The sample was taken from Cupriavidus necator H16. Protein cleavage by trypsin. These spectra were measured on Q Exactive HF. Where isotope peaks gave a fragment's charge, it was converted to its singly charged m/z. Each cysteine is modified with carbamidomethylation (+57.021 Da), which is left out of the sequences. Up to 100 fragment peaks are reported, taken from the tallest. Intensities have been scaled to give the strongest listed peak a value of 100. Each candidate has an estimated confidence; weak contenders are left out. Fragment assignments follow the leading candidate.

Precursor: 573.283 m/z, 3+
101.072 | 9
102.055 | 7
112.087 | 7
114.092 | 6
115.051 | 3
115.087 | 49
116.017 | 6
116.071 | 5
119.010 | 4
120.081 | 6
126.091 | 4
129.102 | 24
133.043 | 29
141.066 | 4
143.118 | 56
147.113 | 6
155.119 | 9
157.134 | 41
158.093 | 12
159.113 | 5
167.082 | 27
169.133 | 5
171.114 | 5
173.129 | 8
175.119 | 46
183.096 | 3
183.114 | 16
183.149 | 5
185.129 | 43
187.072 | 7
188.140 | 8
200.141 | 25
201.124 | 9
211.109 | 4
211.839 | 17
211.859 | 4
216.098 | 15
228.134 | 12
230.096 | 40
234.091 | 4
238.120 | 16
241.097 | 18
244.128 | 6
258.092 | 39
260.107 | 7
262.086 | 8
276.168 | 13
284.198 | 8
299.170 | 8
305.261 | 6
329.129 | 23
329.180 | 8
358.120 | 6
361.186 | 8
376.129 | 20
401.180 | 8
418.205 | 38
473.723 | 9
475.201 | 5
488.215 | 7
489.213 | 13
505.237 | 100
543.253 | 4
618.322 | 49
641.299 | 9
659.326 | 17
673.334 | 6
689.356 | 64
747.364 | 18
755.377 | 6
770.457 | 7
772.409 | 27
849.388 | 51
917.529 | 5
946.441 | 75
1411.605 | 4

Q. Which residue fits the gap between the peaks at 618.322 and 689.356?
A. That is a gap of 71.034, so it matches alanine (A) (residue mass 71.037).

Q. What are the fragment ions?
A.
102.055 immonium E
112.087 immonium R-NH3
115.051 int. GG
133.043 immonium C(cam)
143.118 int. AV-CO
157.134 a2
158.093 y1-NH3
171.114 int. AV
173.129 int. LS-CO
175.119 y1
183.114 int. LS-H2O
185.129 b2
187.072 int. GE
200.141 int. NL-CO
201.124 int. LS
216.098 int. TN
228.134 int. NL
230.096 int. PC-CO
234.091 int. CT-CO
258.092 int. PC
260.107 int. VC
262.086 int. CT
284.198 b3
329.129 int. PCA
329.180 int. TNL
358.120 int. CTN-H2O
361.186 y3
376.129 int. CTN
401.180 y4-NH3
418.205 y4
473.723 y9²⁺
475.201 int. VCTN
488.215 y5-NH3
489.213 int. CTNL
505.237 y5
618.322 y6
659.326 b6
689.356 y7
755.377 b7-NH3
772.409 b7
849.388 y8
946.441 y9

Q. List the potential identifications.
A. LAVCTNLPCALSGGER (0.99)

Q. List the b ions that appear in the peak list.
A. b2, b3, b6 and b7.

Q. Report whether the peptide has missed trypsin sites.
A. None.

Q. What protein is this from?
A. NADH dehydrogenase chain E (nuoE, Q0KCS6), residues 81 to 96.

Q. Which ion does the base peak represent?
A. You are looking at y5 at m/z 505.237, which corresponds to the last 5 residues (SGGER), charge 1+.